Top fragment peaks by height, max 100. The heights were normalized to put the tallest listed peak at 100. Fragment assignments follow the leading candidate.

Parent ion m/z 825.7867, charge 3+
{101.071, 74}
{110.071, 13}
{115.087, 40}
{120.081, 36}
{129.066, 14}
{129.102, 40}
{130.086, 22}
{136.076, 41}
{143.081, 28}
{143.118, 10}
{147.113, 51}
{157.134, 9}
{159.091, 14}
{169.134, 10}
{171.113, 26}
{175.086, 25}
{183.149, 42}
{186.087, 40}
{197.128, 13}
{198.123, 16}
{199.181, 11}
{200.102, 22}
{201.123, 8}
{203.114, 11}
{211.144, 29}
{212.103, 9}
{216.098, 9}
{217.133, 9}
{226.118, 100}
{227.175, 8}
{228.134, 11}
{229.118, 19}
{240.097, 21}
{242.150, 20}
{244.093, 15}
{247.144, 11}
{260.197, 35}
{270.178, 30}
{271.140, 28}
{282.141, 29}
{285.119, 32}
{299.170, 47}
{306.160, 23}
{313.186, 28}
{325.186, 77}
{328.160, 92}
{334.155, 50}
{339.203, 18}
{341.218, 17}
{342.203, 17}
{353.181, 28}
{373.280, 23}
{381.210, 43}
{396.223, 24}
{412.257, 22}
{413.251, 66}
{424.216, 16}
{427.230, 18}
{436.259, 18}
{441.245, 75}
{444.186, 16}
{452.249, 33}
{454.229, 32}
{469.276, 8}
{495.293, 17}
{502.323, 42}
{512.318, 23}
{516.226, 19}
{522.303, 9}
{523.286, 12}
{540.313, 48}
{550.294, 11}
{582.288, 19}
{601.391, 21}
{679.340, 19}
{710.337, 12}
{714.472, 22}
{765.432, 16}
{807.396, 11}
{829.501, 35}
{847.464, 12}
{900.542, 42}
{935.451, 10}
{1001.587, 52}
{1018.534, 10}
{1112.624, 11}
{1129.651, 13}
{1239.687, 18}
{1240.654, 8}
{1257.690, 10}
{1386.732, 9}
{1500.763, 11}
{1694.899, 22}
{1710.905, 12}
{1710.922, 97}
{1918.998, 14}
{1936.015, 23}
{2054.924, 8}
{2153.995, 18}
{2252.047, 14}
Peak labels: {"y1 +K": 147.113, "y2 +L": 260.197, "y3 +L": 373.280, "y4 +E": 502.323, "y5 +V": 601.391, "y6 +L": 714.472, "y7 +D": 829.501, "y8 +A": 900.542, "y9 +T": 1001.587, "y10 +Q": 1129.651, "y11 +Q": 1257.690, "y12 +E": 1386.732, "y15 +PLN": 1710.922, "y17 +PQ": 1936.015, "b2 +AA": 143.081, "b3 +Q": 271.140, "b4 +G": 328.160, "b5 +I": 441.245, "b6 +V": 540.313, "b8 +PQ": 765.432, "y1-H2O": 129.102, "y1-NH3": 130.086, "y10-NH3": 1112.624, "y11-H2O": 1239.687, "y17-NH3": 1918.998, "b5-NH3": 424.216, "b6-H2O": 522.303, "b6-NH3": 523.286, "a2": 115.087, "a5": 413.251, "a6": 512.318, "int QGI": 299.170, "int VPQ": 325.186, "int QPL": 339.203, "int LVE": 342.203, "int PLNE": 454.229, "int PQPLN": 550.294, "int PLNEQ": 582.288, "int PQPLNE": 679.340, "imm Q": 101.071}
Likeliest peptide: AAQGIVPQPLNEQQTADLVELLK (prob. 99%)
Calculated mass: 2474.3381 Da
Intensity explained: 52%
Bonds covered: 18 of 22
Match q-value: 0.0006
Neutral mass: 2474.338 Da
Residues the ladder does not order: P7-Q8, P9-N11

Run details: Enzyme: trypsin. Acquisition was done on Q Exactive. Charge deconvolution was applied to those fragments whose charge was readable.